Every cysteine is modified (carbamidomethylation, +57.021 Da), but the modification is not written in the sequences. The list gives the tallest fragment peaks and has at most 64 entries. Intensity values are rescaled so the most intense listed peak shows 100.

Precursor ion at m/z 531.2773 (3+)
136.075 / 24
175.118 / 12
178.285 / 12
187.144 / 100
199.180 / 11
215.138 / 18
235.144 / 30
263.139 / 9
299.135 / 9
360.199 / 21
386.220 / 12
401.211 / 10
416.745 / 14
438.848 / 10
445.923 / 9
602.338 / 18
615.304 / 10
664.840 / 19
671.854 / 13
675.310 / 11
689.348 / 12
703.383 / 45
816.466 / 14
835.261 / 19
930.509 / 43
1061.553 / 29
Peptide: TLSTQMNITK[GG]GQR
Certainty: secure
PTMs: a diglycine remnant of ubiquitin on K10; Chemical formula: C64H114N22O23S; Theoretical neutral mass: 1590.8148 Da; Error: -3.0 ppm; Intensity explained: 60%; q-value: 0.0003; Source protein: Titin (Ttn, A2ASS6); Residues whose order the peaks leave open: T1-L2, S3-Q5, G11-Q12
Annotated peaks: 175.118 = y(1)+; 187.144 = a(2)+; 215.138 = b(2)+; 360.199 = y(3)+; 401.211 = internal TK[GG]G; 602.338 = y(4)+; 689.348 = y(11)++; 703.383 = y(5)+; 816.466 = y(6)+; 930.509 = y(7)+; 1061.553 = y(8)+

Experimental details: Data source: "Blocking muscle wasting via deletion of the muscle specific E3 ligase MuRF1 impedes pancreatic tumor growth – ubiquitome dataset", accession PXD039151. The sample was taken from Mus musculus. Tibialis anterior muscles pooled per group (3-6 mice), proteins extracted and trypsin digested, diGly (K-ε-GG) peptides enriched with the PTMScan Ubiquitin Remnant Motif kit, LC-MS/MS on Orbitrap Fusion Lumos. The proteins underwent trypsin digestion. The peptide ions were fragmented by HCD; the mass spectrometer was Orbitrap Fusion Lumos.